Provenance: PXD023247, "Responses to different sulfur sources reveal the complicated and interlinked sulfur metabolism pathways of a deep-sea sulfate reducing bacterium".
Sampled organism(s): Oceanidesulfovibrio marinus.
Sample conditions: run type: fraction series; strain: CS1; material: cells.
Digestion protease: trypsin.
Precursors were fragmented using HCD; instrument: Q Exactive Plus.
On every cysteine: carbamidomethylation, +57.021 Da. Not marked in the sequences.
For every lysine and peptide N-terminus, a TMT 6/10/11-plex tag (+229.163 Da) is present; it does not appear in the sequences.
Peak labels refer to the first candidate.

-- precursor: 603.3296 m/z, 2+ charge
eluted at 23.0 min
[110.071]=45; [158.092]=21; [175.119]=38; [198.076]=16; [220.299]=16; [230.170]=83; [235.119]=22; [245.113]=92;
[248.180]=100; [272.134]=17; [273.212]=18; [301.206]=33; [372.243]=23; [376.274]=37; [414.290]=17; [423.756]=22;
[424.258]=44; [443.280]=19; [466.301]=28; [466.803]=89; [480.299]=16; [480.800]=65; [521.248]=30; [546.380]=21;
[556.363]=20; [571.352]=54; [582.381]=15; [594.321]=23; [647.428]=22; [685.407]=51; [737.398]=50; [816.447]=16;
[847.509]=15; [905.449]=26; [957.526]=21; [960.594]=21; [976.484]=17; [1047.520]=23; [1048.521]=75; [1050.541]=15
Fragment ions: 175.12 (y1 +R), 521.25 (y5), 905.45 (y9), 301.21 (b1 +A), 372.24 (b2 +A), 443.28 (b3 +A), 556.36 (b4 +L), 685.41 (b5 +E), 816.45 (b6 +M), 158.09 (y1-17), 272.13 (y3-17), 273.21 (a1), 594.32 (precursor-18(2+)), 230.17 (intact tag)
Sequence: AAALEMTGGR 99%
Mods: only the fixed ones; Formula: C47[13C]4H89N14[15N]O16S; Monoisotopic mass: 1204.6437 Da; Mass error: +0.8 ppm; Bond coverage: 7 of 9; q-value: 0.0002; Observed mass: 1204.645 Da